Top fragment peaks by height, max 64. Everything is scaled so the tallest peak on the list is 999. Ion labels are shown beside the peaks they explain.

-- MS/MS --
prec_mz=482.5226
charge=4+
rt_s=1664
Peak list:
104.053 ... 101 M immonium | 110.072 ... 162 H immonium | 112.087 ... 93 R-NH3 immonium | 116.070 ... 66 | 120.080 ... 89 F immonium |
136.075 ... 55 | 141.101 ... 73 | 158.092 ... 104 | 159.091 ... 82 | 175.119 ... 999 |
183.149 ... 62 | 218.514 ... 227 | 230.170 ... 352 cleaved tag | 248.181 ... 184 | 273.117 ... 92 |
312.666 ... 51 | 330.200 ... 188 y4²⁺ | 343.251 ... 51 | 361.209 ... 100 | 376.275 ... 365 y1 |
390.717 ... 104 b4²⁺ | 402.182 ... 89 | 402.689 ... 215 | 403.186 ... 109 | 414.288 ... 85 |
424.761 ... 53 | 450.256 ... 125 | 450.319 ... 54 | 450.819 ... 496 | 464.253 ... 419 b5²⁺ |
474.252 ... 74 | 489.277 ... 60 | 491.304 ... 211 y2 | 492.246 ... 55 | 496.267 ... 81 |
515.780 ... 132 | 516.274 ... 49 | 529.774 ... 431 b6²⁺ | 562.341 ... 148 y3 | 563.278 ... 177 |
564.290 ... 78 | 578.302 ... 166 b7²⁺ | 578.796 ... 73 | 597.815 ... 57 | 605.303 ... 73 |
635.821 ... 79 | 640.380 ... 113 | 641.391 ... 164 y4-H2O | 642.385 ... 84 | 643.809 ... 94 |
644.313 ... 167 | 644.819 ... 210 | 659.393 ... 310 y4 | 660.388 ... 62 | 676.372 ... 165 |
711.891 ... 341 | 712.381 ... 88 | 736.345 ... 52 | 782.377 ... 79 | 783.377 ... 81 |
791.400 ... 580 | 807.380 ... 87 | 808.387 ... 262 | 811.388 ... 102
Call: [TMT6plex]-RHEQFMPIPADK[TMT6plex]
Confidence in the match: very high, 99%
PTMs: a TMT 6/10/11-plex tag on the N-terminus and a TMT 6/10/11-plex tag on K12 | Formula: C81[13C]8H141N21[15N]2O22S | Calculated monoisotopic mass: 1926.0551 Da | Intensity explained: 32% | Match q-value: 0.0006 | Order taken from the database: R1-Q4

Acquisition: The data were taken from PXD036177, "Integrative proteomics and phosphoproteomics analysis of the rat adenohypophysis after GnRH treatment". This sample is of Rattus norvegicus origin. Sample conditions: material: adenohypophysis; multiplexed conditions: negative control and GnRH (gonadorelin) treated. Proteolysis was carried out with trypsin. Instrument: Q Exactive HF (fragmentation by HCD).